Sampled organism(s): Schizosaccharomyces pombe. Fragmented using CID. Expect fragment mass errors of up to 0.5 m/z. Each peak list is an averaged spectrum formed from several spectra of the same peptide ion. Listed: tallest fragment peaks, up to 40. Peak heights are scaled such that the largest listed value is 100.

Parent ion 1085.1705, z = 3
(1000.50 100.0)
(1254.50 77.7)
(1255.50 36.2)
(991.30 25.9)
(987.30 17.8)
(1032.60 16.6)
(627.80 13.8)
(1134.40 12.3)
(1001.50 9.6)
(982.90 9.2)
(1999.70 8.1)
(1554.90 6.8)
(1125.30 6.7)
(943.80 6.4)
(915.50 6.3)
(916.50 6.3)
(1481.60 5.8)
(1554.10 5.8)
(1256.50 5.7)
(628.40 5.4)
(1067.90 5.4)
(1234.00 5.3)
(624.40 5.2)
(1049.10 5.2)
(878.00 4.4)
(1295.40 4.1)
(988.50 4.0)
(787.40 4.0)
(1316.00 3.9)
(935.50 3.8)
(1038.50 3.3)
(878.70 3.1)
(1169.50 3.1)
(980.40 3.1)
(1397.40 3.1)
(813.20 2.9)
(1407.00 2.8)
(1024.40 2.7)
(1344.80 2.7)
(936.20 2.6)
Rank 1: YDYLVC[+57.0215]SHGAETQTFNIPGIAEYGC[+57.0215]FLK
Reliability: high
Runners-up: none
Modifications: carbamidomethylation on C6 and carbamidomethylation on C25; Formula: C147H213N35O45S2; Calculated monoisotopic mass: 3252.4896 Da; Intensity explained: 77%; Backbone bonds with an ion: 12 of 27; Protein: Probable NADH-ubiquinone oxidoreductase C3A11.07, mitochondrial (SPAC3A11.07, O14121); Location: 195-222; Taxon: Schizosaccharomyces pombe
Marked peaks: 624.40: y5; 627.80: y11 2+; 787.40: y6; 813.20: b14 2+; 878.00: b15-H2O 2+; 943.80: b16 2+; 980.40: y17 2+; 987.30: y8; 991.30: b17-H2O 2+; 1000.50: b17 2+; 1038.50: b8; 1049.10: b18 2+; 1134.40: b20 2+; 1169.50: b21 2+; 1234.00: b22 2+; 1254.50: y11; 1255.50: y11 iso1; 1295.40: b11; 1481.60: y13; 1554.10: b27 2+; 1999.70: b17